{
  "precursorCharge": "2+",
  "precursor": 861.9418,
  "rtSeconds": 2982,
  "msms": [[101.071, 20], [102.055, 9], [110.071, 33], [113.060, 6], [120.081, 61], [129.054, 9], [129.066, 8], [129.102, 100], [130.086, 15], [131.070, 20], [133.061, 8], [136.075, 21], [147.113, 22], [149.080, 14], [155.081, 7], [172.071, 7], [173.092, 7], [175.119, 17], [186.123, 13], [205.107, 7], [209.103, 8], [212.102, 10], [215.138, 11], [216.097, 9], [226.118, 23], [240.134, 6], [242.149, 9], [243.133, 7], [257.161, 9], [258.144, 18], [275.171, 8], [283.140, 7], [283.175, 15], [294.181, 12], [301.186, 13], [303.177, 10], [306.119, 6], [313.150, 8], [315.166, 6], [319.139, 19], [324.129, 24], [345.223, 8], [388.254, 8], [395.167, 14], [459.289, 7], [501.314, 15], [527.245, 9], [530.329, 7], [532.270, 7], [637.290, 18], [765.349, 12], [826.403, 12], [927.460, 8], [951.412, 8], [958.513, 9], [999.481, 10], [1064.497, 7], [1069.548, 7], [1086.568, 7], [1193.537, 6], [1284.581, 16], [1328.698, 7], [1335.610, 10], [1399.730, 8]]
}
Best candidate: DAHAK[GG]QGELEAALQK - 0.90
PTMs: a diglycine remnant of ubiquitin on K5
Formula: C72H119N23O26
Monoisotopic mass: 1721.8697 Da
Mass error: -0.4 ppm
Explained intensity: 46%
Protein: Keratin, type II cytoskeletal 7 (Krt7, Q9DCV7)
Protein positions: 343-357
Interpreted peaks: y1-H2O 129.102, Imm-H 110.071, b3 324.129, y1 147.113, Imm-Q 101.071, y2-NH3 258.144, b5 637.290, y1-NH3 130.086, b4 395.167, b6 765.349, b12 1335.610, Imm-E 102.055, y9 958.513, y2-H2O 257.161, y12 1399.730, y2 275.171, b8 951.412, y3 388.254, y10-NH3 1069.548, y4 459.289, y11 1328.698, y10 1086.568, y5 530.329, b9 1064.497, b3-H2O 306.119, b10 1193.537

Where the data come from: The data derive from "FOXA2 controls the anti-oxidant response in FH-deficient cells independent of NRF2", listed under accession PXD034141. The sample derives from Mus musculus. The sample: strain: Fh1fl/fl cell line; material: cells; genotype: wild type (Fh1 floxed); time: 48 hours culture; extract: RIME immunoprecipitation, on-bead tryptic digest. Peptides were generated by digestion with trypsin. Fragment spectra were generated by HCD and measured on Q Exactive HF.